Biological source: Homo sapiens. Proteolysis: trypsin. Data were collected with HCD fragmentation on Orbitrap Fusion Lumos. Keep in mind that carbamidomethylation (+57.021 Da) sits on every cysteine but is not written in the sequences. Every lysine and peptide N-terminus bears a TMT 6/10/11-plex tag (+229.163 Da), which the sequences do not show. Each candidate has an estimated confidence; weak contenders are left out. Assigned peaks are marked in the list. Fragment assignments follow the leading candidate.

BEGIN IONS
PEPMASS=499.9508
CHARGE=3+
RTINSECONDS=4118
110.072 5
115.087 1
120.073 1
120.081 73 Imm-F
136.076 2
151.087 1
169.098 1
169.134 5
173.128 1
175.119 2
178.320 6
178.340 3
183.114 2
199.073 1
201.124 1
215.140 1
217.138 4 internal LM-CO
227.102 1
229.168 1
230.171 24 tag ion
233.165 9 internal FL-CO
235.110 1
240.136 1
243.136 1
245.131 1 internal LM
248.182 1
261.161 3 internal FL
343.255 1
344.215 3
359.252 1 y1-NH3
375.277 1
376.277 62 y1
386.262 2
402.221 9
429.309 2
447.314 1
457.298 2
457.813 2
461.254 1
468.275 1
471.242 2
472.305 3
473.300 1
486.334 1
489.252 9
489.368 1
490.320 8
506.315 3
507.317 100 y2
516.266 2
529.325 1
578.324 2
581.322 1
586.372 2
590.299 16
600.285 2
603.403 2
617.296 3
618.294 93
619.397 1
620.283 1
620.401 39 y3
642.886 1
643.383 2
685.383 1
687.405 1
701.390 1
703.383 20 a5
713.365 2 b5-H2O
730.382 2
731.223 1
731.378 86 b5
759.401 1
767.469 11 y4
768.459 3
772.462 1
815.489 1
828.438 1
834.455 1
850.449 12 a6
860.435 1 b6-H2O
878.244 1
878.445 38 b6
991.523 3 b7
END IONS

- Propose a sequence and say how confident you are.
  DVDTAFLMK (0.85)

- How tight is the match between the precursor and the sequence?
  Calc. m/z 499.9511, error -0.6 ppm.

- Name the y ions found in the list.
  y1, y2, y3 and y4.